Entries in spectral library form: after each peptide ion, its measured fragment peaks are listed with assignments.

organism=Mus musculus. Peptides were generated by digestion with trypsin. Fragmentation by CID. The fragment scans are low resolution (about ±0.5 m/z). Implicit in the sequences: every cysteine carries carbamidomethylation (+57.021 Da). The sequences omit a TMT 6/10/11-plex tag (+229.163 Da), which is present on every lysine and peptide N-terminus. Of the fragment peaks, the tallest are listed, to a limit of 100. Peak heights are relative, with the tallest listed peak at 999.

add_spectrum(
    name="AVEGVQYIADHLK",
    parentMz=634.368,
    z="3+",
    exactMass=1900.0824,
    mzs=np.array([230.08,313.73,329.39,343.11,353.66,371.02,376.14,377.11,406.97,463.18,472.76,489.09,490.10,490.92,493.36,505.26,529.17,534.69,545.03,545.69,566.78,575.47,580.13,581.84,586.13,587.44,588.70,589.91,590.63,591.36,592.61,598.17,599.24,600.42,602.45,604.18,605.24,606.25,607.55,608.67,609.73,611.28,613.39,614.81,616.63,618.97,619.65,621.04,622.15,623.24,624.28,625.32,626.19,628.13,629.21,639.63,647.64,648.57,654.45,670.25,685.17,686.38,687.39,689.50,692.95,698.12,698.77,705.51,706.90,713.62,740.23,741.21,742.36,749.10,750.78,753.58,754.21,763.25,794.02,800.89,812.25,813.22,814.06,815.06,816.98,854.66,864.46,872.30,873.80,905.42,907.13,925.32,926.29,976.32,977.26,1089.08,1160.32,1161.09,1275.35,1276.39]),
    intensities=np.array([62,217,38,69,39,64,537,62,93,80,58,481,76,36,41,70,61,61,101,55,42,35,77,35,135,64,37,33,50,125,87,44,255,52,49,61,69,72,88,67,225,52,999,85,483,101,763,79,176,82,68,181,179,866,51,39,68,56,39,37,111,92,49,48,218,52,74,53,376,44,40,180,35,44,39,64,45,432,41,69,272,303,62,53,61,42,44,176,155,33,55,42,39,203,49,77,58,40,147,71]),
    ann=["","y3++","","","","","y1","y1 isotope","b6++ or y5++","y6++","","y2","y2 isotope","","","","b3","","b8++ or y7++","","","","","","b4","","","","","","","","","","","","","","","","","","","","","","","","","","","","y3","p-H2O+++","","","","","","","b5","","","","","","","","b11++","","","y4","y4 isotope","","","","","b12++","","y12++","y5","b6","b6 isotope","","","","","","","","","y6","","b7","b7 isotope","","","","b10","b10 isotope"]
)
Probability: 99%

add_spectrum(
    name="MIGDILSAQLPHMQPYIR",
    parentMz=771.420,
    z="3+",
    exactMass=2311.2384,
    mzs=np.array([436.86,471.10,471.84,472.69,476.55,480.14,506.77,507.98,521.44,532.20,548.07,549.12,566.46,598.09,618.11,622.89,632.19,633.12,636.22,636.98,646.08,647.02,676.11,677.38,683.93,713.92,720.86,726.12,727.07,733.92,736.33,737.12,739.58,741.53,742.52,745.23,749.33,750.21,752.87,753.90,755.38,756.36,759.23,760.10,762.45,763.33,765.79,779.65,783.38,788.14,797.54,798.22,807.13,811.39,818.91,820.04,825.95,833.66,850.11,851.76,856.63,864.35,865.79,869.26,870.08,872.31,873.75,874.82,880.25,883.18,884.21,885.09,885.84,894.44,899.19,901.78,903.28,912.00,914.22,919.36,920.31,925.66,928.61,931.47,936.80,941.36,944.13,959.20,993.94,1013.81,1041.16,1042.39,1069.72,1154.20,1155.44,1158.32,1159.29,1160.16,1271.41,1272.47]),
    intensities=np.array([127,126,132,118,102,88,210,57,440,45,195,53,70,62,79,59,251,140,121,60,110,72,110,88,52,106,82,84,92,84,185,52,47,137,51,180,80,120,91,184,121,122,180,194,110,55,92,67,45,100,84,53,136,72,55,59,201,73,58,159,63,80,103,71,74,138,430,68,88,610,106,57,70,76,56,999,144,45,156,79,76,46,114,54,45,65,64,50,49,50,557,570,69,69,47,92,69,48,84,171]),
    ann=["","","","","","","","","y8++","","y4","y4 isotope","","","","","","","b10++","","b4","","y5","y11++","","","y12++","","","","","","","","","","","","","","","","b5","","","","","","","","","","y6","","b13++","","","","","","","","","","","b6","b14-H2O++","","","b14++","","","","","","","","","","","","","","","","b7-H2O","","","","","y8","","","","","","","","b10",""]
)
Probability: 99%